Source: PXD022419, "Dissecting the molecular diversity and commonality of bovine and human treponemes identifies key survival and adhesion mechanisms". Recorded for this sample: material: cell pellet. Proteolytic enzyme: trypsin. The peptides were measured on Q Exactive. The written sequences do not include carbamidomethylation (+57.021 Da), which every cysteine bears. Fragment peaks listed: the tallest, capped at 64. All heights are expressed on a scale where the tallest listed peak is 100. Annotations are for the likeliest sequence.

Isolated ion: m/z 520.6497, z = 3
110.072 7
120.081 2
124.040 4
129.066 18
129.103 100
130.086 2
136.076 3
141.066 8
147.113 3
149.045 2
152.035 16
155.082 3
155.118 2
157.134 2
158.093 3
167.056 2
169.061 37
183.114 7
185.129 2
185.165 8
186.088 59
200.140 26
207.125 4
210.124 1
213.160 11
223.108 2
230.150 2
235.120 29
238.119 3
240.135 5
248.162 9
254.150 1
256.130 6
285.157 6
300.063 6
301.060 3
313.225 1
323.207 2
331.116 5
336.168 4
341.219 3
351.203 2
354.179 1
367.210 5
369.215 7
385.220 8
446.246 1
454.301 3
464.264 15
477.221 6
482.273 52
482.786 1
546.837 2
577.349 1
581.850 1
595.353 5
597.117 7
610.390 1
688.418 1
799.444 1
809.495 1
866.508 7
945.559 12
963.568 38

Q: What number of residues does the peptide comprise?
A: Residues: 15.

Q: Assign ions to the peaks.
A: 147.113 is y1, 248.162 is y2, 385.220 is y3, 482.273 is y4, 595.353 is y5, 809.495 is y7, 866.508 is y8, 963.568 is y9, 581.850 is y11^2, 186.088 is b2, 285.157 is b3, 129.103 is y1-H2O, 130.086 is y1-NH3, 230.150 is y2-H2O, 367.210 is y3-H2O, 464.264 is y4-H2O, 577.349 is y5-H2O, 945.559 is y9-H2O, 169.061 is b2-NH3, 158.093 is a2, 155.082 is int PG, 157.134 is int LA-CO, 185.129 is int LA, 185.165 is int VL-CO, 200.140 is int AK, 207.125 is int PH-CO, 213.160 is int VL, 235.120 is int PH, 238.119 is int PGT-H2O, 256.130 is int PGT, 313.225 is int LAK, 336.168 is int PHT, 341.219 is int QVL, 369.215 is int PGTI, 110.072 is H immonium

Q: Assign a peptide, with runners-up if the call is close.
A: GQVLAKPGTILPHTK - 0.99

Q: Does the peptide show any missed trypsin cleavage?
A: No, none.

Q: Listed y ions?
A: y1, y2, y3, y4, y5, y7, y8, y9 and y11.

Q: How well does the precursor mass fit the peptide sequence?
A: The theoretical m/z is 520.6471, which gives an error of +5.0 ppm.